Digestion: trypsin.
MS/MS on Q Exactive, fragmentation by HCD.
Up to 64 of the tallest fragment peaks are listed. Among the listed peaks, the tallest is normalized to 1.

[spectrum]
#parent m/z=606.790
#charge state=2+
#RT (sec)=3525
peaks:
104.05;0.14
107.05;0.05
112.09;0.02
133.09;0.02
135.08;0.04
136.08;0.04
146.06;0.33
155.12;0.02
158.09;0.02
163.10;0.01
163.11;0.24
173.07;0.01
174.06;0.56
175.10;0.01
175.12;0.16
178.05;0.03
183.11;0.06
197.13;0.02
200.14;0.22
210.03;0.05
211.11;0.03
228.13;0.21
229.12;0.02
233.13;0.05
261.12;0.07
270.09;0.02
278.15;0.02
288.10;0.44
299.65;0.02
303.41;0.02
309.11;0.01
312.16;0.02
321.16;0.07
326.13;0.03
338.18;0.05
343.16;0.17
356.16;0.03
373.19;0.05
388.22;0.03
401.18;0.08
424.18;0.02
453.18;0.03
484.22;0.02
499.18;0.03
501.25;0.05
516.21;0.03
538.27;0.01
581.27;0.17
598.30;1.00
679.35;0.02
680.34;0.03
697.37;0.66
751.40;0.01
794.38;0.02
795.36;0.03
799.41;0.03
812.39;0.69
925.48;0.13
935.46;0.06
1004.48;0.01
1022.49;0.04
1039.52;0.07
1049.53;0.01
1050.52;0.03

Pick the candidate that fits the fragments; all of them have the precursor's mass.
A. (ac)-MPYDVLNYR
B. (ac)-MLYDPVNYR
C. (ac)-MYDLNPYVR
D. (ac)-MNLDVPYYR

It is D, (ac)-MNLDVPYYR.

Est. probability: 0.99
Peak assignments:
immonium M	104.05
immonium R-NH3	112.09
immonium Y	136.08
a1	146.06
y1-NH3	158.09
b1	174.06
y1	175.12
internal VP	197.13
internal NL-CO	200.14
internal NL	228.13
internal LD	229.12
internal PY-CO	233.13
internal PY	261.12
b2-H2O	270.09
b2	288.10
y4²⁺	299.65
internal DVP	312.16
y2-NH3	321.16
y2	338.18
internal NLD	343.16
a3	373.19
b3	401.18
internal PYY	424.18
y3-NH3	484.22
b4-NH3	499.18
y3	501.25
b4	516.21
y4-NH3	581.27
y4	598.30
y5-NH3	680.34
y5	697.37
y6-H2O	794.38
y6-NH3	795.36
y6	812.39
y7	925.48
y8-NH3	1022.49
y8	1039.52